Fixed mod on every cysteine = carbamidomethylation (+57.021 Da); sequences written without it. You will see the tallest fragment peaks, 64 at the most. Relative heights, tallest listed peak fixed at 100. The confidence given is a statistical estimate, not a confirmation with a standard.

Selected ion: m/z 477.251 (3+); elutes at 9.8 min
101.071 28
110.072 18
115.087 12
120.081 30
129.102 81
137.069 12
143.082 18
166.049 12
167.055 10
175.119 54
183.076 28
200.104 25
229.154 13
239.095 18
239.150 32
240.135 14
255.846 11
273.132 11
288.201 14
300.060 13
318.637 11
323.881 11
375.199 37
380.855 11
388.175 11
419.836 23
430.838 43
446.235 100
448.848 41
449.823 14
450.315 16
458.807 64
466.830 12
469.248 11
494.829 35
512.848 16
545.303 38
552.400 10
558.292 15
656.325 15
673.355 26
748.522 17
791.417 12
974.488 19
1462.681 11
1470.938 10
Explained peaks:
101.071 Imm-Q
175.119 y1
183.076 b2-17
200.104 b2
375.199 y3
446.235 y4
545.303 y5
656.325 y6-17
673.355 y6
974.488 y9
Proposed sequence: AQQKTAEQVAAER
Match probability: 0.99
Modifications: none
Elemental formula: C58H100N20O22
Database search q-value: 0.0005
From protein: Large ribosomal subunit protein uL30A (RPL7A, P05737)
Residues whose order the peaks leave open: A1-Q2, Q3-K4, T5-E7, A11-E12

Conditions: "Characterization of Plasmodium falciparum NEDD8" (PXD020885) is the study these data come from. The specimen is from Saccharomyces cerevisiae. Experimental condition: strain: BY4741; material: anti-HA immunoprecipitate of cell lysate; genotype: wild type; treatment: anti-HA immunoprecipitation; medium: YPD; extract: in-gel tryptic digest. Proteins were proteolysed with trypsin. Spectra from Q Exactive HF, fragmentation method HCD.